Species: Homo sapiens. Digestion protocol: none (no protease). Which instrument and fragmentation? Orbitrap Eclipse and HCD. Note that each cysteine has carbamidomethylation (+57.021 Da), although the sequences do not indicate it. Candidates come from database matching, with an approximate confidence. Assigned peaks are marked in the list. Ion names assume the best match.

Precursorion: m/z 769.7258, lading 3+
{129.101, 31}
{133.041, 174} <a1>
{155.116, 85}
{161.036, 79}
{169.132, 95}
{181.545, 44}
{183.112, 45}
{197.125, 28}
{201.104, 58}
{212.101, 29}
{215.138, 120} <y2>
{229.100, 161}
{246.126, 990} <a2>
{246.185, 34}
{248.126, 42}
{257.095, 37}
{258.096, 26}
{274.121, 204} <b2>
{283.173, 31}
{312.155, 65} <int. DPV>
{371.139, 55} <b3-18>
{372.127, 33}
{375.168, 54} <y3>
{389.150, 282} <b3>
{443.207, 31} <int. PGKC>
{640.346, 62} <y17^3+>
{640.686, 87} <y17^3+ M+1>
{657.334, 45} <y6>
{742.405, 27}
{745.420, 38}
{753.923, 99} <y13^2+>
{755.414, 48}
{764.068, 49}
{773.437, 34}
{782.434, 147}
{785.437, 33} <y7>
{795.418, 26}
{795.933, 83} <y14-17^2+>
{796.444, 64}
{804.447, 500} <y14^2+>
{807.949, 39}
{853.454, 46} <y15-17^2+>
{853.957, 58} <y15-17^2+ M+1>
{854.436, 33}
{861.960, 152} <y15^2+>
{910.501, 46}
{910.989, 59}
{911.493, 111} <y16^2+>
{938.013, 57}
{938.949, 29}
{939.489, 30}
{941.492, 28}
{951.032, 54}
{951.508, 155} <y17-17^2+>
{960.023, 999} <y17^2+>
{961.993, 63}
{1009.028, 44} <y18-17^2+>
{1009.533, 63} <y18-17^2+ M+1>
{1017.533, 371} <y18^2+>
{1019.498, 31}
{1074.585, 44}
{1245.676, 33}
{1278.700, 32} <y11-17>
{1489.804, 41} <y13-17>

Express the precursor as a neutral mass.
It is 2306.156 Da, since (m/z − 1.00728) × 3 gives that value.

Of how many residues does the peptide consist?
20 amino acid residues.

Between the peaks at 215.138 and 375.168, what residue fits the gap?
Observed 160.030, residue mass 160.031, matched to cysteine (C) with carbamidomethylation.

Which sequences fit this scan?
CLDPVDTPNPTRRKPGKCPV - 99%